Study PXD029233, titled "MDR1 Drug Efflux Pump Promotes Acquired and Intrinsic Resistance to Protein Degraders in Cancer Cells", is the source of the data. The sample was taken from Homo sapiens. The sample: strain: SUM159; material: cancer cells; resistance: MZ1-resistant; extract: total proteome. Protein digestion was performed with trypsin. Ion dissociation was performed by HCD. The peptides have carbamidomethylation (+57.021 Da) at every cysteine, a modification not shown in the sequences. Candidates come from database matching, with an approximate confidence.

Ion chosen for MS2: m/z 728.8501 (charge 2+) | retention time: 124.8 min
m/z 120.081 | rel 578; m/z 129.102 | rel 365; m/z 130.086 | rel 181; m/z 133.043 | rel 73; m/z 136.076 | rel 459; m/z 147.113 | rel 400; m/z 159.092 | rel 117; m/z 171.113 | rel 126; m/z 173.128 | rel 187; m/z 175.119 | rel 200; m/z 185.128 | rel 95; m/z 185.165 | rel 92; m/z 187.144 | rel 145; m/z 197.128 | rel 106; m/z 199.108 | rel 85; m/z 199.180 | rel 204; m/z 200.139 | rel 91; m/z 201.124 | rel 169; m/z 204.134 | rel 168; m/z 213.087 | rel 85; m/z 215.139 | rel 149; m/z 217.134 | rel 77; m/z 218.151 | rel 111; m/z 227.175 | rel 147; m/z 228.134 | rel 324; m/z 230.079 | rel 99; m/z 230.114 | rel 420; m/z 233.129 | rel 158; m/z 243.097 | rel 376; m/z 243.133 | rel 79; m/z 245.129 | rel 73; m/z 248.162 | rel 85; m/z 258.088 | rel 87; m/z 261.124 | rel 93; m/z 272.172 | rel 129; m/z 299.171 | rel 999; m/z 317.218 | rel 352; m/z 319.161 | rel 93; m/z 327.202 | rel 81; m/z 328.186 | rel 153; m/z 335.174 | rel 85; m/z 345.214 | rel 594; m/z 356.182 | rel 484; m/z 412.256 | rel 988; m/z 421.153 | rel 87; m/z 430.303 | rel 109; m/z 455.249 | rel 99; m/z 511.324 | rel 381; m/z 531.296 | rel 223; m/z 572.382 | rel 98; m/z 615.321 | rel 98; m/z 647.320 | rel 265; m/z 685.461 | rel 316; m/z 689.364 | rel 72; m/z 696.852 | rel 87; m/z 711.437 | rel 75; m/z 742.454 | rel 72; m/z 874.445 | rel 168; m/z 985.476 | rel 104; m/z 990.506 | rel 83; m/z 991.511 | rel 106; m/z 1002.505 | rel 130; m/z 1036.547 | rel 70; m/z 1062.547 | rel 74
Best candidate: YPCFM(+15.99)GINIPTK
Match probability: 0.99
Chemical formula: C66H101N15O18S2 | Monoisotopic mass: 1455.6890 Da | Precursor mass error: -2.3 ppm | Bonds covered: 7 of 11 | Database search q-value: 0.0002 | Protein match: Amidophosphoribosyltransferase (PPAT, Q06203) | Organism: Homo sapiens
Fragment matches:
* 120.081 = Imm-F
* 129.102 = y1-18
* 130.086 = y1-17
* 133.043 = Imm-C(cam)
* 136.076 = Imm-Y
* 147.113 = y1
* 233.129 = a2
* 248.162 = y2
* 261.124 = b2
* 327.202 = y3-18
* 328.186 = y3-17
* 345.214 = y3
* 421.153 = b3
* 615.321 = y11-64^2+
* 647.320 = y11^2+
* 696.852 = parent-64^2+
* 742.454 = y7
* 1036.547 = y9